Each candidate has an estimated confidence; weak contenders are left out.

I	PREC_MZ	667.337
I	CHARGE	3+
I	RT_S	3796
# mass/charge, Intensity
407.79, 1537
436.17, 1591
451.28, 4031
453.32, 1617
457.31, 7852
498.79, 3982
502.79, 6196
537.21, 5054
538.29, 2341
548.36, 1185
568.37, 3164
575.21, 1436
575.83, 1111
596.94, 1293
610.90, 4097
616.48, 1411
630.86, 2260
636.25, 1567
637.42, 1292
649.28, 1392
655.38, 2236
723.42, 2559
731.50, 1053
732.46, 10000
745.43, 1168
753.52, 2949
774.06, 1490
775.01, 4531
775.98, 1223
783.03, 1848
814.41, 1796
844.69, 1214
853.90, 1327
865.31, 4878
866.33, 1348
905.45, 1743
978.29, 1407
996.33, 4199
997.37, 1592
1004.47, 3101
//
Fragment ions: {"436.17": "y3 +C[Carbamidomethyl]TR", "537.21": "y4 +T", "636.25": "y5 +V", "865.31": "y7 +NN[Deamidated]", "996.33": "y8 +M", "498.79": "y8 2+", "548.36": "y9 2+ +V", "745.43": "b4", "905.45": "b5 +C[Carbamidomethyl]", "1004.47": "b6 +V", "568.37": "b7 2+ +M", "732.46": "b10 2+ +NN[Deamidated]V", "723.42": "b10-H2O 2+", "774.06": "b11-H2O 2+", "853.90": "b12-H2O 2+", "616.48": "b3 or b8-H2O 2+", "783.03": "b11 2+ or y13-H2O 2+", "538.29": "y4 13C", "866.33": "y7 13C", "997.37": "y8 13C"}
Best match: [TMTpro]-LVVEC[Carbamidomethyl]VMNN[Deamidated]VTC[Carbamidomethyl]TR
Conf.: toss-up, 50%
Competing matches: [TMTpro]-LVVEC[Carbamidomethyl]VMN[Deamidated]NVTC[Carbamidomethyl]TR, toss-up, 45%
From protein: Fatty acid-binding protein 5 (FABP5, Q01469) | Position in protein: 116-129 | Measured neutral mass: 1998.989 Da

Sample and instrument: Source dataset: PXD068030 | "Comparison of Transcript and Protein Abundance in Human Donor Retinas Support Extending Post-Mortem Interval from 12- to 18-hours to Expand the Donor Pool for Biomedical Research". Organism(s): Homo sapiens. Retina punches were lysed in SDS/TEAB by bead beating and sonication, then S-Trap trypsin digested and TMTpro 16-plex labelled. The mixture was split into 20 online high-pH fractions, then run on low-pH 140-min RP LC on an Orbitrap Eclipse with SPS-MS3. Sample conditions: material: retina (macular punch inferior to fovea); mixed in multiplex: post-mortem interval 12 h and 18 h, 7 donors; fraction: high pH fraction 22% acetonitrile. The enzyme used for digestion was trypsin. Acquired on Orbitrap Eclipse with CID. Fragment m/z values are accurate only to about 0.5.